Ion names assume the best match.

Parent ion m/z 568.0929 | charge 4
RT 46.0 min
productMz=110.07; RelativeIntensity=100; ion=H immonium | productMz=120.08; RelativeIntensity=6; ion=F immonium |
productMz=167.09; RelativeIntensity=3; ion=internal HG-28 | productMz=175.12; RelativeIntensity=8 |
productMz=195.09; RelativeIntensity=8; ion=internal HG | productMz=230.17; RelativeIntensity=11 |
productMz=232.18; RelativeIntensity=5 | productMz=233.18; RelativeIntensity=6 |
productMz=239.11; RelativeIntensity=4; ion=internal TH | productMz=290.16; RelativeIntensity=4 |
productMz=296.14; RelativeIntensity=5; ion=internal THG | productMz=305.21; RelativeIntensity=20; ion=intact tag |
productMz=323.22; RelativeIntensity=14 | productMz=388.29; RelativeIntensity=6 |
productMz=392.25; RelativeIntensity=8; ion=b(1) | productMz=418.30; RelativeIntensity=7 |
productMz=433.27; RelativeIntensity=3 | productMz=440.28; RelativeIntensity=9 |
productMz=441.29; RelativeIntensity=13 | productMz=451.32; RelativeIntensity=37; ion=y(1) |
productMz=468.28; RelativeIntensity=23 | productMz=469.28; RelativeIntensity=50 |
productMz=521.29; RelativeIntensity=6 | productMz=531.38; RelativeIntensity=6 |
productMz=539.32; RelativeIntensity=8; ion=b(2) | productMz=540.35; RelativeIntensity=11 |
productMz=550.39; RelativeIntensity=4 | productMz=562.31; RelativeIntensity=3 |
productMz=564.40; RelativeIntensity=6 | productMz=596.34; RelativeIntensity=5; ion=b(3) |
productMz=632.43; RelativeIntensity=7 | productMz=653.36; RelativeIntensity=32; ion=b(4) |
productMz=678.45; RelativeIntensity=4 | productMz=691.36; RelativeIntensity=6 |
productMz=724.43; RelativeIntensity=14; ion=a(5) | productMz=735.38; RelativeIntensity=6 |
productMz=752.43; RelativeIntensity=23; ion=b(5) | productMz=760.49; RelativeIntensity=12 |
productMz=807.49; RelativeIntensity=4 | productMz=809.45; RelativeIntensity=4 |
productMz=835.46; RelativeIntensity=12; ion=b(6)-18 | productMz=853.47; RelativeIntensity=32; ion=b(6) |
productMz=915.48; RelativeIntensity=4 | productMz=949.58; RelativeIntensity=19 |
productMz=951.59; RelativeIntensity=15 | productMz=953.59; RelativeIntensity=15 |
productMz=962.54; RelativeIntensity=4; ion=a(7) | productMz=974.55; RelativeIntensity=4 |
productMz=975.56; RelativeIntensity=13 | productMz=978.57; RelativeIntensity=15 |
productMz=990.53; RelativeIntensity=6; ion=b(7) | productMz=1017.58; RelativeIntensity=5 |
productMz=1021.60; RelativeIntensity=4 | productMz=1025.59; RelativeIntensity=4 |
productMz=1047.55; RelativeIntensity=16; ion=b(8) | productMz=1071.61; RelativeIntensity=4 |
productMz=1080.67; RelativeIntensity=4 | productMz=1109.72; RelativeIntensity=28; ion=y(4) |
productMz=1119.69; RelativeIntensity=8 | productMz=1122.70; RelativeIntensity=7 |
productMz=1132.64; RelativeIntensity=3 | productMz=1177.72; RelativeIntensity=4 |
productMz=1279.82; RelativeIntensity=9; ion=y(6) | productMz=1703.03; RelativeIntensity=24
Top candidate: (+304.21)-SFGGVTHGLPEK(+304.21)K(+304.21) (confidence 0.99)
Mods: a TMTpro tag on the N-terminus, a TMTpro tag on K12 and a TMTpro tag on K13
Calculated monoisotopic mass: 2268.3412 Da
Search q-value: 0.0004
From protein: Very long-chain specific acyl-CoA dehydrogenase, mitochondrial (Acadvl, P45953)

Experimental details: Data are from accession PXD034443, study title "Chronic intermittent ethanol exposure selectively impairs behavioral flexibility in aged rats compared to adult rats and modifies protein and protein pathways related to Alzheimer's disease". Sample source (organism): Rattus norvegicus. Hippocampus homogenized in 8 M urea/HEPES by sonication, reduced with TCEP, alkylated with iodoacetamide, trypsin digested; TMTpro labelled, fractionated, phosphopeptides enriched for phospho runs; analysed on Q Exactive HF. Experimental condition: material: hippocampus; time: aged (70 weeks old at start); tmt mix: ethanol gavage and water gavage rats; fraction: 14. enzyme=trypsin. These spectra were measured on Q Exactive HF.